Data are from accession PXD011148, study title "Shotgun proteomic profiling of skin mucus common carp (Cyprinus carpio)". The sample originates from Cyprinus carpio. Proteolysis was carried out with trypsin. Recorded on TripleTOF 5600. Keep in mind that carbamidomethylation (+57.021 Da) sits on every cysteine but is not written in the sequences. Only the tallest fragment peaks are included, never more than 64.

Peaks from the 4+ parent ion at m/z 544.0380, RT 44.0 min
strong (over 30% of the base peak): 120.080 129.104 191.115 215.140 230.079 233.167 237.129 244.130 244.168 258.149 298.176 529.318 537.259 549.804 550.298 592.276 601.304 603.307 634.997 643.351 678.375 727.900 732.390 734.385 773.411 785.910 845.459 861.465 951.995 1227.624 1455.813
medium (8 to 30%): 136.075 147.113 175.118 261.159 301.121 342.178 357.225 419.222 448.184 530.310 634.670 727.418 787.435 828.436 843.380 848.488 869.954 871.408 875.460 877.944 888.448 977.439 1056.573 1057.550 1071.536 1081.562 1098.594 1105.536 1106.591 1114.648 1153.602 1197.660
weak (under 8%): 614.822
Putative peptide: TGIFANDVKEPIEVEERAR (confidence 90%)
Matched intensity: 28%; Backbone bonds with an ion: 8 of 18; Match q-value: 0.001; Observed mass: 2172.123 Da
Assignments: 175.118 = y1, 888.448 = y7, 1098.594 = y9, 549.804 = y9²⁺, 1227.624 = y10, 678.375 = y11²⁺, 727.900 = y12²⁺, 877.944 = y15²⁺, 634.670 = y16³⁺, 419.222 = b4, 643.351 = b12²⁺, 1081.562 = y9-NH3, 1057.550 = b10-H2O, 244.168 = a3, 448.184 = int. FAND, 120.080 = immonium F